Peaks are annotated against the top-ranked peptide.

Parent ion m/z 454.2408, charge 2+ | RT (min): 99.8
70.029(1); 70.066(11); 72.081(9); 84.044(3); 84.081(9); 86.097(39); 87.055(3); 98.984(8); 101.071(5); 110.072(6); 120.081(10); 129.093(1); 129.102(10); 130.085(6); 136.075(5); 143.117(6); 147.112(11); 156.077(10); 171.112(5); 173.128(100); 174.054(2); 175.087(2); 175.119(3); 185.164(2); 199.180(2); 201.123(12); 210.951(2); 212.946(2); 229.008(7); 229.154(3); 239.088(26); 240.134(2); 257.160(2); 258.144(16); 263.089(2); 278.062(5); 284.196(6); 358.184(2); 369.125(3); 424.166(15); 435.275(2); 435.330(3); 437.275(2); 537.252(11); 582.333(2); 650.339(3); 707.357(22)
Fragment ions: 147.112 = y1 +K, 424.166 = y3 +C(+45.99)Q, 537.252 = y4 +L, 650.339 = y5 +L, 707.357 = y6 +G, 201.123 = b2 +SL, 258.144 = b3 +G, 129.102 = y1-H2O, 130.085 = y1-NH3, 257.160 = y2-H2O, 240.134 = b3-H2O, 173.128 = a2, 143.117 = internal LG-CO, 171.112 = internal LG, 263.089 = internal LC(+45.99), 278.062 = internal C(+45.99)Q, 284.196 = internal LGL, 84.044 = Imm-Q-NH3, 84.081 = Imm-K-NH3, 86.097 = Imm-L/I, 101.071 = Imm-Q
Best hit: SLGLLC(+45.99)QK
Estimated confidence: firm
Runners-up: none in contention
Mods: methylthio (MMTS) blocking on C6; Formula: C38H70N10O11S2; Error: +0.4 ppm; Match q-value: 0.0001; Source protein: Transcription factor E2F7 (E2F7, Q96AV8); Position in protein: 146-153; Neutral mass: 906.467 Da; Residues whose order the peaks leave open: S1-L2, C6-Q7

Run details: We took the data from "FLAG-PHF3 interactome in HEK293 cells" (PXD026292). Sample species: Homo sapiens. Recorded for this sample: strain: HEK293T; material: cells (anti-FLAG immunoprecipitate); treatment: empty vector control; time: 48 h after transfection; extract: glycine eluate, trypsin digest. The proteins underwent trypsin digestion. Data were collected with HCD fragmentation on Q Exactive.